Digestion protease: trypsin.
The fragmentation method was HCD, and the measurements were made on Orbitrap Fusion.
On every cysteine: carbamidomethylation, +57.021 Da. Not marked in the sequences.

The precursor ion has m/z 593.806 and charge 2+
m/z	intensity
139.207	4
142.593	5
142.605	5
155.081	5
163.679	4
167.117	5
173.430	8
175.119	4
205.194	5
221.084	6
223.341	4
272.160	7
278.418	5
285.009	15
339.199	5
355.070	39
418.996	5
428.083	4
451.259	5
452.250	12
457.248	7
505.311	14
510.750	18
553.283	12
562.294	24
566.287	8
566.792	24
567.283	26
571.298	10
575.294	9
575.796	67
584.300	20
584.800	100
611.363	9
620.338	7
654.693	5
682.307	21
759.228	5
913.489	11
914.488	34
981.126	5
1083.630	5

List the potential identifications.
R(+10.01)GLDDDR(+10.01)GPR(+10.01)
How sure: confident

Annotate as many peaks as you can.
167.117 (y1-18) | 339.199 (y3) | 452.250 (b4) | 505.311 (y4) | 510.750 (y9^2) | 567.283 (b5) | 584.800 (prec-18^2) | 620.338 (y5) | 682.307 (b6)

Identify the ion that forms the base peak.
The m/z 584.800 peak is prec-18^2, meaning the whole peptide after loss of water.

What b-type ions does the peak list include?
b4, b5 and b6.

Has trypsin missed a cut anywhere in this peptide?
It has none.

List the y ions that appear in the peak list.
y3, y4, y5 and y9.